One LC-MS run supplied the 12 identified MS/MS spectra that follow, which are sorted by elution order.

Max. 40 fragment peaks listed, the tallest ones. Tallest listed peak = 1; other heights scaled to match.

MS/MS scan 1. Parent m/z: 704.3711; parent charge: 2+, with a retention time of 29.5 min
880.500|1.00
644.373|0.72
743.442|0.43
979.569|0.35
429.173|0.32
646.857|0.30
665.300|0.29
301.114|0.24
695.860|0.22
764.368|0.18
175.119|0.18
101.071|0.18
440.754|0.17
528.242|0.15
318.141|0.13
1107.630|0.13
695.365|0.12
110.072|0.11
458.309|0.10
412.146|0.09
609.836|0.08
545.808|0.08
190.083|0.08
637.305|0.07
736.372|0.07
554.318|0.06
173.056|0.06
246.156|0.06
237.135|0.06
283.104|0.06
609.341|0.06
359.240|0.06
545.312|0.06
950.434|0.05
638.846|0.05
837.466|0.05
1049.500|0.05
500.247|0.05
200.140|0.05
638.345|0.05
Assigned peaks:
175.119 y1 +R
246.156 y2 +A
359.240 y3 +L
458.309 y4 +V
644.373 y6 +GE
743.442 y7 +V
880.500 y8 +H
440.754 y8++
979.569 y9 +V
1107.630 y10 +Q
554.318 y10++
646.857 y12++ +GQ
173.056 b2 +DG
301.114 b3 +Q
429.173 b4 +Q
528.242 b5 +V
665.300 b6 +H
764.368 b7 +V
950.434 b9 +GE
1049.500 b10 +V
545.312 y10-H2O++
545.808 y10-NH3++
609.341 y11-H2O++
609.836 y11-NH3++
638.345 y12-NH3++
283.104 b3-H2O
412.146 b4-NH3
500.247 a5
637.305 a6
736.372 a7
695.365 prec-H2O++
695.860 prec-NH3++
237.135 VH internal
101.071 immonium Q
110.072 immonium H
638.846 y12-NH3++ isotope
First choice: DGQQVHVGEVLAR
Probability correct: 0.99
Mods: none
Precursor error: +0.7 ppm
Intensity explained: 95%
Bond coverage: 11 of 12
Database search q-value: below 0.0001
From protein: DNA-directed RNA polymerase subunit beta' (rpoC, Q0K607)
Species: Cupriavidus necator
Observed mass: 1406.728 Da

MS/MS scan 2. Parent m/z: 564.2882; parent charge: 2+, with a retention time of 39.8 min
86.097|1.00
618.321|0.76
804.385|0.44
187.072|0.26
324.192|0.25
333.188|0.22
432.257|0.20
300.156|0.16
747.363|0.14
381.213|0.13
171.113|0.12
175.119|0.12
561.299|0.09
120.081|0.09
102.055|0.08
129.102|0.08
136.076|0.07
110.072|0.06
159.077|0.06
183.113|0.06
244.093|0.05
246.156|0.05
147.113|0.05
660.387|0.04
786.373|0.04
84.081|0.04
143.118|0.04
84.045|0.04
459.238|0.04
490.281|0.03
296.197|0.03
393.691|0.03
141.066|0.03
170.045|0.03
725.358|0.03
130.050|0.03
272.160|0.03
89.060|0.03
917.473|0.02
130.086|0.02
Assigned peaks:
175.119 y1 +R
246.156 y2 +A
333.188 y3 +S
432.257 y4 +V
561.299 y5 +E
618.321 y6 +G
747.363 y7 +E
804.385 y8 +G
917.473 y9 +L
459.238 y9++
324.192 b3 +[Gln->pyro-Glu]-QVL
381.213 b4 +G
786.373 y8-H2O
393.691 y8-H2O++
84.045 a1
183.113 a2
296.197 a3
141.066 SA-H2O internal
143.118 LG-CO internal
159.077 SA internal
171.113 LG internal
187.072 GE internal
244.093 GEG internal
300.156 LGE internal
86.097 immonium L/I
102.055 immonium E
First choice: [Gln->pyro-Glu]-QVLGEGEVSAR
Probability correct: 0.99
Mods: cyclisation to pyroglutamate on the N-terminus
Precursor error: -0.0 ppm
Intensity explained: 88%
Bond coverage: 9 of 10
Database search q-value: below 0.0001
From protein: Hydrogenase expression/formation protein HoxQ (hoxQ, P31911)
Species: Cupriavidus necator
Observed mass: 1126.562 Da

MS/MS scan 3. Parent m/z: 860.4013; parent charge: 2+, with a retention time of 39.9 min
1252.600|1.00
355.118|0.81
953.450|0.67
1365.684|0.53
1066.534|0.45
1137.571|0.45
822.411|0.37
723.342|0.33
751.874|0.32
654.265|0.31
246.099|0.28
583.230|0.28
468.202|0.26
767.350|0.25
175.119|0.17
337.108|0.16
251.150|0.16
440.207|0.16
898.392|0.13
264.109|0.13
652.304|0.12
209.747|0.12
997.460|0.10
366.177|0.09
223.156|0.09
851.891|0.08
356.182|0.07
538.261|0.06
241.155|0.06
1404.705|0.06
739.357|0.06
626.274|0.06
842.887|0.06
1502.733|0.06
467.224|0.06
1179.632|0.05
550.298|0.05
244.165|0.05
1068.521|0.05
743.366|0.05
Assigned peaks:
175.119 y1 +R
467.224 y3 +YE
538.261 y4 +A
652.304 y5 +N
723.342 y6 +A
822.411 y7 +V
953.450 y8 +M
1066.534 y9 +L
1137.571 y10 +A
1252.600 y11 +D
1365.684 y12 +L
1502.733 y13 +H
751.874 y13++
355.118 b3 +GC[Carbamidomethyl]H
468.202 b4 +L
583.230 b5 +D
654.265 b6 +A
767.350 b7 +L
898.392 b8 +M
997.460 b9 +V
743.366 y13-NH3++
337.108 b3-H2O
440.207 a4
626.274 a6
739.357 a7
851.891 prec-NH3++
223.156 HL-CO internal
251.150 HL internal
366.177 HLD internal
First choice: GC[Carbamidomethyl]HLDALMVANAYER
Probability correct: 0.99
Mods: carbamidomethylation on C2
Precursor error: +0.7 ppm
Intensity explained: 89%
Bond coverage: 12 of 14
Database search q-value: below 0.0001
From protein: Hydrogenase maturation factor HypB (hypB, P31902)
Species: Cupriavidus necator
Observed mass: 1718.788 Da

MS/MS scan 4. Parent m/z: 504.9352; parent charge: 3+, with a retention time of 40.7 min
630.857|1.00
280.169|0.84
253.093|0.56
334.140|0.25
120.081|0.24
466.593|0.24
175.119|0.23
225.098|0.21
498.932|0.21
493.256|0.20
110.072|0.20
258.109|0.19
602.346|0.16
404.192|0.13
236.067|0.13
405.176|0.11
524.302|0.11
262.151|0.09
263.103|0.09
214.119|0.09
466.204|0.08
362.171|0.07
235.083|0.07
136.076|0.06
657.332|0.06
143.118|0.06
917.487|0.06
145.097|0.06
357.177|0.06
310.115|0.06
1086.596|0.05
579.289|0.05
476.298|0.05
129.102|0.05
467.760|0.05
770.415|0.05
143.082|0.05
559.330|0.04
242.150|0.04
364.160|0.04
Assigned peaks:
175.119 y1 +R
559.330 y4 +LRD
280.169 y4++
467.760 y7++ +FID
524.302 y8++ +I
602.346 y10++ +GV
630.857 y11++ +G
466.593 y12+++ +H
253.093 b2 +DH
310.115 b3 +G
466.204 b5 +GV
579.289 b6 +I
657.332 y5-NH3
770.415 y6-NH3
917.487 y7-NH3
235.083 b2-H2O
225.098 a2
498.932 prec-H2O+++
214.119 GGV internal
110.072 immonium H
120.081 immonium F
First choice: DHGGVIFIDLRDR
Probability correct: 0.99
Mods: none
Precursor error: -0.5 ppm
Intensity explained: 72%
Bond coverage: 7 of 12
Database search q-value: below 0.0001
From protein: Aspartate--tRNA(Asp/Asn) ligase (aspS, Q0KEG8)
Species: Cupriavidus necator
Observed mass: 1511.784 Da

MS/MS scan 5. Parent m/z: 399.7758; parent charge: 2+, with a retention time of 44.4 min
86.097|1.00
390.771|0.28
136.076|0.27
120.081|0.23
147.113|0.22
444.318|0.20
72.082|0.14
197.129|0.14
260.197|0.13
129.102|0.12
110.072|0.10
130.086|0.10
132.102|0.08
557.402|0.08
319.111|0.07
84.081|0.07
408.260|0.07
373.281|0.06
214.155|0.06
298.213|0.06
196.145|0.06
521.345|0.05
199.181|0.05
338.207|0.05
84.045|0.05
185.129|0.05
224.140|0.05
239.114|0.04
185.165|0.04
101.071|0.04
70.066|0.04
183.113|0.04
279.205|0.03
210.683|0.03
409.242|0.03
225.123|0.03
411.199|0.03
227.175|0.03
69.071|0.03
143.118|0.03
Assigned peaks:
147.113 y1 +K
260.197 y2 +L
373.281 y3 +L
444.318 y4 +A
557.402 y5 +I
279.205 y5++
129.102 y1-H2O
130.086 y1-NH3
224.140 b2-H2O
225.123 b2-NH3
338.207 b3-NH3
408.260 b4-H2O
409.242 b4-NH3
521.345 b5-H2O
101.071 a1
214.155 a2
390.771 prec-H2O++
185.129 IA internal
199.181 LI-CO internal
227.175 LI internal
298.213 LIA internal
84.045 immonium Q-NH3
84.081 immonium K-NH3
86.097 immonium L/I
First choice: QLIALLK
Probability correct: 0.98
Mods: none
Precursor error: -0.5 ppm
Intensity explained: 68%
Bond coverage: 5 of 6
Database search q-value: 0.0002
From protein: Aspartate/tyrosine/aromatic aminotransferase (tyrB2, Q0K2A2)
Species: Cupriavidus necator
Observed mass: 797.537 Da

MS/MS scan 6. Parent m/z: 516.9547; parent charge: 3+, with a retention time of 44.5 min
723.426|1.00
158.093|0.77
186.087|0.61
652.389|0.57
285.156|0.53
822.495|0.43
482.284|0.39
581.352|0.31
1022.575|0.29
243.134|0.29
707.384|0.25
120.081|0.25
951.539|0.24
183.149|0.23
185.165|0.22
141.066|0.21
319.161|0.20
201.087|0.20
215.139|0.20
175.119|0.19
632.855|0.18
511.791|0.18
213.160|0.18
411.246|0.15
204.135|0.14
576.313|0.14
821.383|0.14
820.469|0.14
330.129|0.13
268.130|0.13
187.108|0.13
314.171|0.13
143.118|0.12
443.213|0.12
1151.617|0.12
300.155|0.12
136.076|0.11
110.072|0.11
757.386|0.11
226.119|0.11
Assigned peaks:
175.119 y1 +R
411.246 y3 +HV
482.284 y4 +A
581.352 y5 +V
652.389 y6 +A
723.426 y7 +A
822.495 y8 +V
951.539 y9 +E
1022.575 y10 +A
511.791 y10++
1151.617 y11 +E
576.313 y11++
632.855 y12++ +L
186.087 b2 +NA
285.156 b3 +V
268.130 b3-NH3
158.093 a2
185.165 VL-CO internal
201.087 EA internal
213.160 VL internal
215.139 LE-CO internal
243.134 LE internal
300.155 AEV internal
314.171 LEA internal
330.129 EAE internal
443.213 LEAE internal
110.072 immonium H
First choice: NAVLEAEVAAVAHVR
Probability correct: 0.99
Mods: none
Precursor error: +0.2 ppm
Intensity explained: 79%
Bond coverage: 12 of 14
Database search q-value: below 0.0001
From protein: HAD family phosphatase (H16_A0174, Q0KF95)
Species: Cupriavidus necator
Observed mass: 1547.842 Da

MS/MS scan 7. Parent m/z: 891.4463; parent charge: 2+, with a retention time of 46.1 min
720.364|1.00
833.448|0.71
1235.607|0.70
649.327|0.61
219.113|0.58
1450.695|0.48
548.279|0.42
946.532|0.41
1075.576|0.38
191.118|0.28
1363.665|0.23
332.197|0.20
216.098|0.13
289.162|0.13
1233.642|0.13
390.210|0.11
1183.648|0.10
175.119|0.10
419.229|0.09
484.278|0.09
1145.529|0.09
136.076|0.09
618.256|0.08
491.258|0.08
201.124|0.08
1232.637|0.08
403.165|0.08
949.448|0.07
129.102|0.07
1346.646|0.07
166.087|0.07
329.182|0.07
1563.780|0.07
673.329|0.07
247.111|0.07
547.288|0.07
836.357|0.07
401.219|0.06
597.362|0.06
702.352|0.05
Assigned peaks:
175.119 y1 +R
289.162 y3 +GG
390.210 y4 +T
491.258 y5 +T
548.279 y6 +G
649.327 y7 +T
720.364 y8 +A
833.448 y9 +L
946.532 y10 +L
1075.576 y11 +E
1235.607 y12 +C[Carbamidomethyl]
1363.665 y13 +Q
1450.695 y14 +S
1563.780 y15 +L
219.113 b2 +AF
332.197 b3 +L
419.229 b4 +S
547.288 b5 +Q
836.357 b7 +C[Carbamidomethyl]E
949.448 b8 +L
702.352 y8-H2O
1346.646 y13-NH3
673.329 y13-H2O++
401.219 b4-H2O
191.118 a2
201.124 LS internal
216.098 SQ internal
329.182 LSQ internal
403.165 C[Carbamidomethyl]EL internal
First choice: AFLSQC[Carbamidomethyl]ELLATGTTGGR
Probability correct: 0.99
Mods: carbamidomethylation on C6
Precursor error: +0.1 ppm
Intensity explained: 89%
Bond coverage: 14 of 16
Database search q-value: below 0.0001
From protein: Methylglyoxal synthase (mgsA, Q0KD43)
Species: Cupriavidus necator
Observed mass: 1780.878 Da

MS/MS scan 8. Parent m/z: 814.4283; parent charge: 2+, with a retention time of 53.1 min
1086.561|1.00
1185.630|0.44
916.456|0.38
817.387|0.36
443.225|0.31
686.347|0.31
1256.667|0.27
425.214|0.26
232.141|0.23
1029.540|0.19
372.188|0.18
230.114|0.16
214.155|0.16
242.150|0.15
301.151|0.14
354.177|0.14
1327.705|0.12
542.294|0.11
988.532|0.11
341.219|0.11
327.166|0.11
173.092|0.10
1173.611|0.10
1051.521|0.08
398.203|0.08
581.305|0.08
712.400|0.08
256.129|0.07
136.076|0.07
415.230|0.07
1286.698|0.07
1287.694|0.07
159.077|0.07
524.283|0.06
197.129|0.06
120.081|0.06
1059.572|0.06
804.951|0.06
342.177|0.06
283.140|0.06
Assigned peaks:
232.141 y2 +GR
686.347 y6
817.387 y7 +M
916.456 y8 +V
1029.540 y9 +L
1086.561 y10 +G
1185.630 y11 +V
1256.667 y12 +A
1327.705 y13 +A
159.077 b2 +TG
230.114 b3 +A
301.151 b4 +A
372.188 b5 +A
443.225 b6 +A
542.294 b7 +V
712.400 b9 +GL
283.140 b4-H2O
354.177 b5-H2O
425.214 b6-H2O
524.283 b7-H2O
581.305 b8-H2O
415.230 a6
242.150 AAV internal
341.219 AVGL internal
First choice: TGAAAAVGLVMPELDGR
Probability correct: 0.99
Mods: none
Precursor error: +1.3 ppm
Intensity explained: 80%
Bond coverage: 11 of 16
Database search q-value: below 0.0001
Observed mass: 1626.842 Da

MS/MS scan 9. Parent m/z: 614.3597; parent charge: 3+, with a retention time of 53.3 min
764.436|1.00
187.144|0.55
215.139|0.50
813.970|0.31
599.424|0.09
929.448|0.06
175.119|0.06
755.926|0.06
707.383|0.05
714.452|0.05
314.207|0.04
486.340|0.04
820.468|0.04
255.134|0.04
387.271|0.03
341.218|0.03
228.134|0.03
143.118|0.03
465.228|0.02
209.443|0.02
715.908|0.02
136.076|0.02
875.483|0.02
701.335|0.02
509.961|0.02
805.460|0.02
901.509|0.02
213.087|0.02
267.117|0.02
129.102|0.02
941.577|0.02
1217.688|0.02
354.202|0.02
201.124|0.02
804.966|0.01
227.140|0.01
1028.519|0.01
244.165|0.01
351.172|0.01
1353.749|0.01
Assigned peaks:
175.119 y1 +R
387.271 y3 +LV
486.340 y4 +V
599.424 y5 +L
714.452 y6 +D
941.577 y8 +NI
1217.688 y10 +FE
715.908 y12++ +GR
764.436 y13++ +P
509.961 y13+++
813.970 y14++ +V
215.139 b2 +TL
314.207 b3 +V
755.926 y13-NH3++
804.966 y14-H2O++
805.460 y14-NH3++
187.144 a2
228.134 NI internal
701.335 PGRFEN internal
First choice: TLVPGRFENIDLVLVR
Probability correct: 0.99
Mods: none
Precursor error: +0.1 ppm
Intensity explained: 85%
Bond coverage: 10 of 15
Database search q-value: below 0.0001
From protein: Isocitrate dehydrogenase [NAD] (icd3, Q0K2G7)
Species: Cupriavidus necator
Observed mass: 1840.057 Da

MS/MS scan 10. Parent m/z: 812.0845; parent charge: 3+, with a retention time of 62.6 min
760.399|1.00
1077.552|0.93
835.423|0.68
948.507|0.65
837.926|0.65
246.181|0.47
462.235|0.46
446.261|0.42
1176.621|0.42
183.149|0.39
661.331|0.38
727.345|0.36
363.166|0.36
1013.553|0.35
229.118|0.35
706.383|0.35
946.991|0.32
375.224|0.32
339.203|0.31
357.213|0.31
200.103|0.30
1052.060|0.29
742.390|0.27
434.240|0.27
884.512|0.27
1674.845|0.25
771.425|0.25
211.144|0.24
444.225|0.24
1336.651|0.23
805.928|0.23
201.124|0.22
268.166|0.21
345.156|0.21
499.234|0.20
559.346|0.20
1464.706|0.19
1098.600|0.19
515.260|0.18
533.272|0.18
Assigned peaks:
246.181 y2 +VK
375.224 y3 +E
446.261 y4 +A
559.346 y5 +I
706.383 y6 +M[Oxidation]
835.423 y7 +E
948.507 y8 +I
1077.552 y9 +E
1176.621 y10 +V
1336.651 y11 +C[Carbamidomethyl]
1464.706 y13 +GA
1674.845 y15 +PL
837.926 y15++
363.166 b4
462.235 b5 +V
533.272 b6 +A
661.331 b7 +Q
760.399 b8 +V
1098.600 b12
357.213 y3-H2O
771.425 y7-CH4SO
884.512 y8-CH4SO
1013.553 y9-CH4SO
805.928 y15-CH4SO++
345.156 b4-H2O
444.225 b5-H2O
515.260 b6-H2O
742.390 b8-H2O
434.240 a5
183.149 PL-CO internal
200.103 AQ internal
201.124 VE-CO internal
211.144 PL internal
229.118 VE internal
268.166 PLG internal
339.203 PLGA internal
499.234 PLGAC[Carbamidomethyl] internal
First choice: SAFGVAQVPLGAC[Carbamidomethyl]VEIEM[Oxidation]IAEVK
Probability correct: 0.99
Mods: carbamidomethylation on C13 and oxidation on M18
Precursor error: +1.4 ppm
Intensity explained: 93%
Bond coverage: 16 of 22
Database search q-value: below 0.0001
From protein: Putative translation initiation inhibitor (Endoribonuclease), YjgF-family (H16_A2660, Q0K8D1)
Species: Cupriavidus necator
Observed mass: 2433.232 Da

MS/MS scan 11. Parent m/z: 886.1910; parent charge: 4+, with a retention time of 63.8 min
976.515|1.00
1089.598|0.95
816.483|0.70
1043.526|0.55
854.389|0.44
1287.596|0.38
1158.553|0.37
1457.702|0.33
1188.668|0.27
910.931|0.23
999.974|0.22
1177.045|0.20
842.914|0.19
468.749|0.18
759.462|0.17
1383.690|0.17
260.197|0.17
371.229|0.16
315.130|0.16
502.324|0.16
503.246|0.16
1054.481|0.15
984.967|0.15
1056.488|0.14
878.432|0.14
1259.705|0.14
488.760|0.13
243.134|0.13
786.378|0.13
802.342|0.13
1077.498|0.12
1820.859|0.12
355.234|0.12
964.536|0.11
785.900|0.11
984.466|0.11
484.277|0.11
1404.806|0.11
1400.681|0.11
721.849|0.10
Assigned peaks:
260.197 y2 +IK
502.324 y4 +EL
759.462 y7 +GTV
816.483 y8 +G
976.515 y9 +C[Carbamidomethyl]
488.760 y9++
1089.598 y10 +L
1188.668 y11 +V
1259.705 y12 +A
984.967 b17++
371.229 y7-H2O++
243.134 IE internal
315.130 GEQ internal
First choice: SGVIETNFREETETDLFGEQAVLC[Carbamidomethyl]GGTVELIK
Probability correct: 0.90
Mods: carbamidomethylation on C24
Precursor error: +1.6 ppm
Intensity explained: 45%
Bond coverage: 9 of 31
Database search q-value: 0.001
From protein: Ketol-acid reductoisomerase (NADP(+)) (ilvC, A0A1U9UVG9)
Species: Cupriavidus necator
Observed mass: 3540.735 Da

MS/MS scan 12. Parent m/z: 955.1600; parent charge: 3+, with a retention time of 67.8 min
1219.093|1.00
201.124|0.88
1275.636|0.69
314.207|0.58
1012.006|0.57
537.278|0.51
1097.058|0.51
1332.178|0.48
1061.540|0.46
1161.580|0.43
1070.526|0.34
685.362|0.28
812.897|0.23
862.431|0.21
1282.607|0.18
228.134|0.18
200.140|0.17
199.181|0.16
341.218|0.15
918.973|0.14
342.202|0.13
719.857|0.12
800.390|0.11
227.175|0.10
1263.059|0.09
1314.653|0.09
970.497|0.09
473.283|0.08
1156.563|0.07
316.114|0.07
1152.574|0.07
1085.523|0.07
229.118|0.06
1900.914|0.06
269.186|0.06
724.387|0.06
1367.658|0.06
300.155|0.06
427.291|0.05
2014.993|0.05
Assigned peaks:
537.278 y5
1070.526 y10
1282.607 y12 +PD
719.857 y13++ +R
812.897 y14++ +W
862.431 y15++ +V
918.973 y16++ +L
1012.006 y18++ +DA
1061.540 y19++ +V
1097.058 y20++ +A
1161.580 y21++ +E
1219.093 y22++ +D
1275.636 y23++ +L
1332.178 y24++ +L
201.124 b2 +TV
314.207 b3 +L
427.291 b4 +L
1152.574 y21-H2O++
724.387 b7-H2O
199.181 LL-CO internal
227.175 LL internal
229.118 LD internal
300.155 EAV internal
316.114 DEA internal
342.202 LLD internal
First choice: TVLLDEAVDALVWRPDGVYVDGTFGR
Probability correct: 0.99
Mods: none
Precursor error: +1.0 ppm
Intensity explained: 83%
Bond coverage: 14 of 25
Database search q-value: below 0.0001
From protein: Ribosomal RNA small subunit methyltransferase H (rsmH, Q0K6L6)
Species: Cupriavidus necator
Observed mass: 2862.458 Da

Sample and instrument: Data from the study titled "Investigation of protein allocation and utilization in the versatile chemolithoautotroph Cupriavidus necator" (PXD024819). The biological material was derived from Cupriavidus necator H16. Recorded for this sample: strain: H16 (DSM 428); genome: GCA_000009285.2; material: whole cells; setting: chemostat steady state; medium: minimal medium, ammonium limitation (fructose carbon source); dilution rate: 0.25 per hour. Proteolytic enzyme: trypsin. Acquired on Q Exactive HF with HCD.